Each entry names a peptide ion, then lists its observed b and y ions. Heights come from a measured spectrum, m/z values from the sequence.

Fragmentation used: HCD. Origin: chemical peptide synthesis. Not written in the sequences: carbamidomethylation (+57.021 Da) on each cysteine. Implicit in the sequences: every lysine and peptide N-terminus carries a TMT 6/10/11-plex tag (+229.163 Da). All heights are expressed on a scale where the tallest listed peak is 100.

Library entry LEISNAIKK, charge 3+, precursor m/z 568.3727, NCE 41
[343.254, 50] = b1
[367.270, 8] = y2^2
[376.276, 64] = y1
[423.812, 11] = y3^2
[459.331, 15] = y4^2
[472.297, 100] = b2
[516.352, 11] = y5^2
[559.869, 30] = y6^2
[585.381, 31] = b3
[616.411, 23] = y7^2
[664.421, 13] = b8^2
[672.413, 26] = b4
[680.932, 29] = y8^2
[733.534, 25] = y2
[786.456, 37] = b5
[846.618, 11] = y3
[857.493, 42] = b6
[917.655, 8] = y4
[970.577, 20] = b7
[1031.698, 7] = y5
[1118.730, 14] = y6
[1231.814, 4] = y7
[1360.856, 3] = y8

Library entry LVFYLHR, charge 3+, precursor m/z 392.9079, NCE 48
[156.593, 3] = y2^2
[175.119, 41] = y1
[312.178, 15] = y2
[343.254, 100] = b1
[425.262, 10] = y3
[442.323, 33] = b2
[588.325, 2] = y4

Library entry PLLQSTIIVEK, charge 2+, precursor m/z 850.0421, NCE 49
[327.223, 11] = b1
[376.276, 38] = y1
[440.307, 100] = b2
[505.318, 17] = y2
[553.391, 42] = b3
[604.387, 12] = y3
[681.450, 24] = b4
[717.471, 6] = y4
[768.482, 15] = b5
[830.555, 1] = y5
[869.529, 11] = b6
[982.613, 4] = b7
[1018.635, 1] = y7
[1095.698, 1] = b8